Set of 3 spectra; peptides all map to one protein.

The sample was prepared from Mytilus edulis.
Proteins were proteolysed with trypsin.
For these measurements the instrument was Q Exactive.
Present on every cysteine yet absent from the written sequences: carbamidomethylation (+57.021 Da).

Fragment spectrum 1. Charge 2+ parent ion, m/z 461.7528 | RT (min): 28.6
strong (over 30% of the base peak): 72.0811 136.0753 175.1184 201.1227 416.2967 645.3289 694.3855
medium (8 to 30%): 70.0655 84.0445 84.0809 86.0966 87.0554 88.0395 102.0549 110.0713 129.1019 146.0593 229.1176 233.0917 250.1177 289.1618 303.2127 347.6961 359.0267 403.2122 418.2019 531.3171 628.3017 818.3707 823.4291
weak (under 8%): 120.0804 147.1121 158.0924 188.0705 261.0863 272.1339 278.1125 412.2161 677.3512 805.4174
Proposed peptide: VEYDIKR - high, 99%
Labelled peaks:
  175.1184 y1
  303.2127 y2
  416.2967 y3
  531.3171 y4
  694.3855 y5
  347.6961 y5^2+
  823.4291 y6
  412.2161 y6^2+
  229.1176 b2
  158.0924 y1-NH3
  805.4174 y6-H2O
  403.2122 y6-H2O^2+
  201.1227 a2
  72.0811 Imm-V
  84.0445 Imm-E-H2O
  84.0809 Imm-K-NH3
  86.0966 Imm-L/I
  88.0395 Imm-D
  102.0549 Imm-E
  136.0753 Imm-Y

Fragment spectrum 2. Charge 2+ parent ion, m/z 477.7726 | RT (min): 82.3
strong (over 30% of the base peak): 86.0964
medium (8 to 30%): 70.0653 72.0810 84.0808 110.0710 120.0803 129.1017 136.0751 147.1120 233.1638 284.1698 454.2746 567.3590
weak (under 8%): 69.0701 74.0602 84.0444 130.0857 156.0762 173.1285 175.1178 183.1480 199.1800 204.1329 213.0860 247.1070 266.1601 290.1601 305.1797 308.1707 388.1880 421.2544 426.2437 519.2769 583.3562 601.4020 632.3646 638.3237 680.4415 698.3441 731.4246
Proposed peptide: [-17.0265]-QYLIGLHK - high, 99%
Labelled peaks:
  147.1120 y1
  284.1698 y2
  454.2746 y4
  567.3590 y5
  680.4415 y6
  388.1880 b3
  129.1017 y1-H2O
  130.0857 y1-NH3
  266.1601 y2-H2O
  84.0444 a1
  247.1070 a2
  308.1707 internal GLH
  421.2544 internal IGLH
  84.0808 Imm-K-NH3
  86.0964 Imm-L/I
  110.0710 Imm-H
  136.0751 Imm-Y

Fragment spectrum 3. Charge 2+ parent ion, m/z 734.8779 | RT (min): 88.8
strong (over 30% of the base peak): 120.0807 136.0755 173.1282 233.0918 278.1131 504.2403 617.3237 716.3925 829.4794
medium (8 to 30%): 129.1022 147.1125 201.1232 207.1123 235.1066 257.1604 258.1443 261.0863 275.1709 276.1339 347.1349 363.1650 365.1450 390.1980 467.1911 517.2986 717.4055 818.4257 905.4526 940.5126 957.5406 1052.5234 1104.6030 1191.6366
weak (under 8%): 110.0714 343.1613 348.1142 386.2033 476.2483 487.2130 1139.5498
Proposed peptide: YNSFQLVLNDQK - high, 99%
Labelled peaks:
  147.1125 y1
  275.1709 y2
  390.1980 y3
  504.2403 y4
  617.3237 y5
  716.3925 y6
  829.4794 y7
  957.5406 y8
  1104.6030 y9
  1191.6366 y10
  278.1131 b2
  365.1450 b3
  129.1022 y1-H2O
  257.1604 y2-H2O
  258.1443 y2-NH3
  487.2130 y4-NH3
  940.5126 y8-NH3
  261.0863 b2-NH3
  347.1349 b3-H2O
  348.1142 b3-NH3
  207.1123 internal SF-CO
  235.1066 internal SF
  276.1339 internal FQ
  343.1613 internal LND
  363.1650 internal SFQ
  476.2483 internal SFQL
  120.0807 Imm-F
  136.0755 Imm-Y

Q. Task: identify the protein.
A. Calcium uniporter protein (MEDL_48764, A0A8S3TRA9).

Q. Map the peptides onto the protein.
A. YNSFQLVLNDQK (20-31), QYLIGLHK (172-179), VEYDIKR (201-207).

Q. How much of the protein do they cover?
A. Residues covered: 27; residues in the protein: 227; coverage: 12%.